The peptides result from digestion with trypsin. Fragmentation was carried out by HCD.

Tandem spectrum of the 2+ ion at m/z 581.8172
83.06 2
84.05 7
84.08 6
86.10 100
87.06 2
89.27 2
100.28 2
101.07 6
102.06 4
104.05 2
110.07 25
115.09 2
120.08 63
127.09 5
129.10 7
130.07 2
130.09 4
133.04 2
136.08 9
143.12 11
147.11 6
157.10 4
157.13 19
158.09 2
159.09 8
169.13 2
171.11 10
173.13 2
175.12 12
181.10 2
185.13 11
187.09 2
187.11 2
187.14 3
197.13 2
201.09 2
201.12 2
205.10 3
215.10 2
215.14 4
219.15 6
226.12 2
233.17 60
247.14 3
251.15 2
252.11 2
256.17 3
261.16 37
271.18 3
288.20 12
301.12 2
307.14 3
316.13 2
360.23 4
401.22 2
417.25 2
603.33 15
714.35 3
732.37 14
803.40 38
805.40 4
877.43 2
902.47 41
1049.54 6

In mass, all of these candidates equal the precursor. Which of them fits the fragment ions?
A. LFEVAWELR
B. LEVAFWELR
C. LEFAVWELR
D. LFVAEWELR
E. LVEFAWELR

Option D.

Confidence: 0.99
Ion assignments: [(175.12, "y1"), (288.20, "y2"), (417.25, "y3"), (603.33, "y4"), (732.37, "y5"), (803.40, "y6"), (902.47, "y7"), (1049.54, "y8"), (261.16, "b2"), (360.23, "b3"), (158.09, "y1-NH3"), (271.18, "y2-NH3"), (233.17, "a2"), (143.12, "internal-VA-CO"), (171.11, "internal-VA"), (201.09, "internal-AE"), (219.15, "internal-FV-CO"), (247.14, "internal-FV"), (316.13, "internal-EW"), (84.05, "immonium E-H2O"), (86.10, "immonium L/I"), (102.06, "immonium E"), (120.08, "immonium F"), (159.09, "immonium W")]